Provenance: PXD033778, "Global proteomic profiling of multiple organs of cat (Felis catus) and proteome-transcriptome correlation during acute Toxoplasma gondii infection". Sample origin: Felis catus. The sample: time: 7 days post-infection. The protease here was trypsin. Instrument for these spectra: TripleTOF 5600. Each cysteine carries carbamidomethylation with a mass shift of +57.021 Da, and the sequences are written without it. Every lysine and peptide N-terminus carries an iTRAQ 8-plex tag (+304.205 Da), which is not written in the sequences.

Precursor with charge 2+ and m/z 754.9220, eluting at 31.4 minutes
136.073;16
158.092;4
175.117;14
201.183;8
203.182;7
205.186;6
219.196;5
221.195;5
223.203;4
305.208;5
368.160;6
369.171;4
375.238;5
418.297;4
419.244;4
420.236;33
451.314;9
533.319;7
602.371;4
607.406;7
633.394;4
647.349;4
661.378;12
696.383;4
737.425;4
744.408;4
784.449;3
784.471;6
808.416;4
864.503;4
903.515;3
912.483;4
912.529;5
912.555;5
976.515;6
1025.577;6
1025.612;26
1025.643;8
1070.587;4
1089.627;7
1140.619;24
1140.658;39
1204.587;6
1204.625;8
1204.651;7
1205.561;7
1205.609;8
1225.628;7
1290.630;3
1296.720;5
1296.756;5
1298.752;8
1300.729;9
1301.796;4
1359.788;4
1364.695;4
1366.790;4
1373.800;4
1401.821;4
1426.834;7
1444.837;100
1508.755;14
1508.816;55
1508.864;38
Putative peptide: DLQM[+15.9949]VNISLR [firm, 99%]
Molecular formula: C57[13C]7H113N18[15N]O20S
Monoisotopic mass: 1507.8335 Da
Precursor mass error: -2.7 ppm
Explained intensity: 17%
Cleavages seen: 7 of 9
Protein's organism: Felis catus
Measured neutral mass: 1507.829 Da
Order not fixed by the main ion series: N6-I7, S8-L9
Labelled peaks: y1-NH3 (158.092), y1 (175.117), tag ion (305.208), y3 (375.238), b1 (420.236), b2 (533.319), y5 (602.371), a3 (633.394), b3 (661.378), b4 (808.416), y8 (976.515), y9 (1089.627), b8-NH3 (1204.625)